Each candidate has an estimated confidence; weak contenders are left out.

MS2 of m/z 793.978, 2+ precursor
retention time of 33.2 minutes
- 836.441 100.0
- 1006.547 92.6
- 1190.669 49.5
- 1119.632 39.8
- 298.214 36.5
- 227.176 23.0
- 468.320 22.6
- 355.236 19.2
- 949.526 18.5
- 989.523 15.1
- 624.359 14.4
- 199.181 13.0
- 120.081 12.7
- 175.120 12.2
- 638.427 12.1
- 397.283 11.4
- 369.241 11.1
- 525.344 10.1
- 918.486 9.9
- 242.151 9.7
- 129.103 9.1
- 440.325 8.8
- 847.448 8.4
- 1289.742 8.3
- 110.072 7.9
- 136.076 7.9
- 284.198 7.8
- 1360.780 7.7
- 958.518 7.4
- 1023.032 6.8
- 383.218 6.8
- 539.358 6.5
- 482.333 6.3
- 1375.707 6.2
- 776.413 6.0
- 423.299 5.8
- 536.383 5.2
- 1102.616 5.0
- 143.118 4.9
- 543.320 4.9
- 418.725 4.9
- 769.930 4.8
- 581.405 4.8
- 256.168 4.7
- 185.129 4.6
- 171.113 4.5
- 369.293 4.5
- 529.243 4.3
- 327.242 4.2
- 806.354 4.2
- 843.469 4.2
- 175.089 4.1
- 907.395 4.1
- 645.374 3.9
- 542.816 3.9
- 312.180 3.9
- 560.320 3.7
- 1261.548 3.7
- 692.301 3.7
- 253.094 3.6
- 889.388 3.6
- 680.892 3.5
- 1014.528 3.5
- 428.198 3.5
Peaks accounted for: 175.120 is y1; 312.180 is y2; 383.218 is y3; 624.359 is y5; 836.441 is y7; 418.725 is y7^2+; 949.526 is y8; 1006.547 is y9; 1119.632 is y10; 560.320 is y10^2+; 1190.669 is y11; 1289.742 is y12; 645.374 is y12^2+; 1360.780 is y13; 680.892 is y13^2+; 227.176 is b2; 298.214 is b3; 397.283 is b4; 468.320 is b5; 581.405 is b6; 638.427 is b7; 989.523 is y9-NH3; 1102.616 is y10-NH3; 199.181 is a2; 440.325 is a5; 143.118 is internal AV-CO; 171.113 is internal AV; 185.129 is internal LA; 242.151 is internal QI; 284.198 is internal LAV; 355.236 is internal LAVA; 110.072 is imm. H
ID: LLAVALGLPDQIAHR [almost certain]
Modified residues: none
Backbone bonds with an ion: 11 of 14
Protein match: GMP synthase [glutamine-hydrolyzing] subunit B (guaAB, Q6LYU3)
Residues: 171-185
Observed mass: 1585.941 Da

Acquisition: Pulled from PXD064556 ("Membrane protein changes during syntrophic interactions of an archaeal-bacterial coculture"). Species in the dataset: Nitratidesulfovibrio vulgaris str. Hildenborough and Methanococcus maripaludis S2. Conditions of this sample: material: whole cells; medium: CCMA medium, anaerobic, 37 °C; time: stationary phase. Digest: trypsin. Precursors were fragmented using HCD; instrument: Orbitrap Exploris 480.